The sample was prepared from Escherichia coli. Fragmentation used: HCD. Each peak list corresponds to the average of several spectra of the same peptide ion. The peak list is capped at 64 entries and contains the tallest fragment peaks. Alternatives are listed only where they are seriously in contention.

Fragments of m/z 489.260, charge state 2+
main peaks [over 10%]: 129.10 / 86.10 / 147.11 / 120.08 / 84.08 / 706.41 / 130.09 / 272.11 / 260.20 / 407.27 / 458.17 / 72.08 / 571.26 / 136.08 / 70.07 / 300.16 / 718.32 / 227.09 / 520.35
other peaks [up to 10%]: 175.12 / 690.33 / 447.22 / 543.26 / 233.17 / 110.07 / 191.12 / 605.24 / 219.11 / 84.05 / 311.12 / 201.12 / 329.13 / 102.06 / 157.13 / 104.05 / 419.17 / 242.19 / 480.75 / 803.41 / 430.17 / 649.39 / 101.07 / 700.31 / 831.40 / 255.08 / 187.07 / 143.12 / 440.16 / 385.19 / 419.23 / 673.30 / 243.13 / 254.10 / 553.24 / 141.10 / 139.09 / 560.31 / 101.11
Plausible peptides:
1. C(pyrocam)KGEIFLK: near certain
Calculated mass: 976.5052 Da
Intensity explained: 82%
Backbone bonds with an ion: 6 of 7
From protein: L-threonine dehydratase catabolic TdcB (tdcB, P0AGF6)
Fragment annotation: 147.11 y1+ | 260.20 y2+ | 407.27 y3+ | 520.35 y4+ | 649.39 y5+ | 706.41 y6+ | 272.11 b2+ | 329.13 b3+ | 458.17 b4+ | 571.26 b5+ | 718.32 b6+ | 831.40 b7+ | 129.10 y1-H2O+ | 130.09 y1-NH3+ | 242.19 y2-H2O+ | 254.10 b2-H2O+ | 255.08 b2-NH3+ | 311.12 b3-H2O+ | 440.16 b4-H2O+ | 553.24 b5-H2O+ | 700.31 b6-H2O+ | 430.17 a4+ | 543.26 a5+ | 690.33 a6+ | 803.41 a7+ | 480.75 prec-NH3++ | 187.07 int. GE | 243.13 int. EI | 300.16 int. GEI | 447.22 int. GEIF | 84.05 E-H2O immonium | 84.08 K-NH3 immonium | 86.10 L/I immonium | 101.11 K immonium | 102.06 E immonium | 120.08 F immonium